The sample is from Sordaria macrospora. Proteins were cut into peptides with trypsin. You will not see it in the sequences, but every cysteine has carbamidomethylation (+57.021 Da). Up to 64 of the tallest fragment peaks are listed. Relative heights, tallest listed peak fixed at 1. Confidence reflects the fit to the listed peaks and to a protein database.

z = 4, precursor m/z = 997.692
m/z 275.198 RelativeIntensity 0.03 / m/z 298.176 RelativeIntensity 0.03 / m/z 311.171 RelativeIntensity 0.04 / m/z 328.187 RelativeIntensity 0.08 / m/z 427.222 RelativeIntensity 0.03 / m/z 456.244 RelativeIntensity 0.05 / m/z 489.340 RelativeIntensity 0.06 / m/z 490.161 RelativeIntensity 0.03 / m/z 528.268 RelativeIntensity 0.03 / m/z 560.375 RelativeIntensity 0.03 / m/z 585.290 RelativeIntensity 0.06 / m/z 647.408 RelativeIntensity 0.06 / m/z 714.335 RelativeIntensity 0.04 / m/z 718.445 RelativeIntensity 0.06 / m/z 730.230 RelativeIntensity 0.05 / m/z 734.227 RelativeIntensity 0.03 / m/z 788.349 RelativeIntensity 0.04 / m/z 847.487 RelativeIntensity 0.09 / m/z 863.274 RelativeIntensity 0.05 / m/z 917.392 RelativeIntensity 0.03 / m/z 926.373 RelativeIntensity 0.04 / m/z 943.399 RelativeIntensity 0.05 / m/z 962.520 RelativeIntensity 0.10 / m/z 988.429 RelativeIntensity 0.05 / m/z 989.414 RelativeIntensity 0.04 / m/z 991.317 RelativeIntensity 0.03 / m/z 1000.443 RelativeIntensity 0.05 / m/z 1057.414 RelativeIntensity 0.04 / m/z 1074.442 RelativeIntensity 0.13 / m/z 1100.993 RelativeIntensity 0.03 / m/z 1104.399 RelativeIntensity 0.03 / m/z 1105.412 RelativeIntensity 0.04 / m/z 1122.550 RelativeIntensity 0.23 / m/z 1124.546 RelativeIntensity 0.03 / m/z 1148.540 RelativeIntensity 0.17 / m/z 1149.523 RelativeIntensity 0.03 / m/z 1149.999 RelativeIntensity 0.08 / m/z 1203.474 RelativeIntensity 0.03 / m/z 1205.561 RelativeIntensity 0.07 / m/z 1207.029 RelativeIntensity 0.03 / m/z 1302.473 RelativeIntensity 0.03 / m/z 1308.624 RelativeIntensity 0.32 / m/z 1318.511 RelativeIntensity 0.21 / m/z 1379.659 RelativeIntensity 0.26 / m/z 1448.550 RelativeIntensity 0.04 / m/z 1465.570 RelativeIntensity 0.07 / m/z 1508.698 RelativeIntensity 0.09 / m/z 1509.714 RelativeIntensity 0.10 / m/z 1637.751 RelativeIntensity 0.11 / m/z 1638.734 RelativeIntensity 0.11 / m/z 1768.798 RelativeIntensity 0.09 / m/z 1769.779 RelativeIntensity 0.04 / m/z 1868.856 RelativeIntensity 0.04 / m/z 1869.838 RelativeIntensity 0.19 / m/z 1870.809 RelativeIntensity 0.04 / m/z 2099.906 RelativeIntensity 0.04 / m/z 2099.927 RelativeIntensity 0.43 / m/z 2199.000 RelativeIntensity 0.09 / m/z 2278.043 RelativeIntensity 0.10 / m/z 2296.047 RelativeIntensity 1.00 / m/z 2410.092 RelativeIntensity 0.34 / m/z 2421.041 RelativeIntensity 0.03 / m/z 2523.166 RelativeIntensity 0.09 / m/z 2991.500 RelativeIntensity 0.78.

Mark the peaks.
[(2296.047, "y20"), (2099.927, "y18"), (2410.092, "y21"), (1308.624, "y11"), (1379.659, "y12"), (1122.550, "y10"), (1318.511, "b11"), (1869.838, "y16"), (1148.540, "y20^2+"), (1074.442, "b9"), (1637.751, "y14"), (2278.043, "y20-H2O"), (962.520, "y9"), (1509.714, "y13 M+1"), (2523.166, "y22"), (2199.000, "y19"), (1768.798, "y15"), (847.487, "y8"), (1508.698, "y13"), (328.187, "b3"), (1205.561, "y21^2+"), (1465.570, "b12"), (647.408, "y6"), (585.290, "b5"), (718.445, "y7"), (489.340, "y4"), (943.399, "b8"), (456.244, "b4"), (1448.550, "b12-NH3"), (714.335, "b6"), (926.373, "b8-NH3"), (1057.414, "b9-NH3"), (311.171, "internal NPV"), (1870.809, "b16-H2O"), (528.268, "internal PVTET"), (560.375, "y5"), (427.222, "internal PVTE"), (298.176, "internal PVT"), (1203.474, "b10"), (490.161, "internal EDNM")]

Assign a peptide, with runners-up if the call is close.
DVLQEEDNMEDFLNPVTETMEEAWCDEASATLKK (confidence 99%)

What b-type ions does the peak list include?
b3, b4, b5, b6, b8, b9, b10, b11 and b12.

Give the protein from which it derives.
glutamate--tRNA ligase (SMACR_05130, A0A8S8ZMM9), residues 546 to 579.

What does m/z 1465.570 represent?
The m/z 1465.570 peak is b12, meaning the first 12 residues (DVLQEEDNMEDF), charge 1+.